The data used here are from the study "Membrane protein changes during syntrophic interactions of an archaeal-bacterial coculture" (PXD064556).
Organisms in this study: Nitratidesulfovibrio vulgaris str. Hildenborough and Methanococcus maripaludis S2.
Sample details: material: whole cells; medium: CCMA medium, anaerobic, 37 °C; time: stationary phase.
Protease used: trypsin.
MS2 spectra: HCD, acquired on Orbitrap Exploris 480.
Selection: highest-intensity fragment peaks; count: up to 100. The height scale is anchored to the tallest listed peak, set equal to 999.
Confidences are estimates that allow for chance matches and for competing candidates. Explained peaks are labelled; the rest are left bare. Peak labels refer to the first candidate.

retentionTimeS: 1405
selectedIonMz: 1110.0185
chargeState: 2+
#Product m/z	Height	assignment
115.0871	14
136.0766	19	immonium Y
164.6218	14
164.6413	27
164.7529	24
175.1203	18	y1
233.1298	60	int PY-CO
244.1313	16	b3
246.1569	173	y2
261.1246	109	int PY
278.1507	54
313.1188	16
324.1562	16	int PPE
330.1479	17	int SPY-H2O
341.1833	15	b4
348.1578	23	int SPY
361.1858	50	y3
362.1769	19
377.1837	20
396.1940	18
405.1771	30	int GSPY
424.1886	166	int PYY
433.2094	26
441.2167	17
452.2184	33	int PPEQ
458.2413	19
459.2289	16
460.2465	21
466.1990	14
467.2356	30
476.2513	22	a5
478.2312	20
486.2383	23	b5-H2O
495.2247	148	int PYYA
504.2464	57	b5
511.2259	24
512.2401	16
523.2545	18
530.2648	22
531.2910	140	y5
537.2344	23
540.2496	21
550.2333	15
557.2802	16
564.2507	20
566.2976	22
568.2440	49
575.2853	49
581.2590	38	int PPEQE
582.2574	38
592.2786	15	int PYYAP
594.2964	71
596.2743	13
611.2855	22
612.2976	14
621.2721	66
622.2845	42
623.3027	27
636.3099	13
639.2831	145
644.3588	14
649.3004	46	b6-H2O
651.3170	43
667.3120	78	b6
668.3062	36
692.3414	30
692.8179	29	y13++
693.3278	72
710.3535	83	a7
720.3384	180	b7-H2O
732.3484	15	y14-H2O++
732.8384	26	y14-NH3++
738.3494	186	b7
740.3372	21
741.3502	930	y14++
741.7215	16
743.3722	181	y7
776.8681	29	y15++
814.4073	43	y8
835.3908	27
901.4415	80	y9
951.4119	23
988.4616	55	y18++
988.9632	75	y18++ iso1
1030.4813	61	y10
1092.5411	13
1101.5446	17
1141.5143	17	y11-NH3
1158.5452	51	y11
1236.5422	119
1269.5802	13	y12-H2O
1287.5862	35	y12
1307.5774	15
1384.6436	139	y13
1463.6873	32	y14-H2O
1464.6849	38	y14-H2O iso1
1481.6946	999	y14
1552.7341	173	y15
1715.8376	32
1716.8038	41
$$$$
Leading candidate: VGSPYYAPPEQESAPDAVDAR 99%
Modified residues: none
Chemical formula: C97H143N25O35
Theoretical neutral mass: 2218.0178 Da
Precursor error: +2.1 ppm
Backbone bonds with an ion: 16 of 20
From protein: Serine/threonine protein kinase, putative (DVU_0479, Q72ET9)
Location: 177-197
Species: Nitratidesulfovibrio vulgaris
Observed mass: 2218.022 Da
Residues whose order the peaks leave open: V1-S3, P15-D16, A17-V18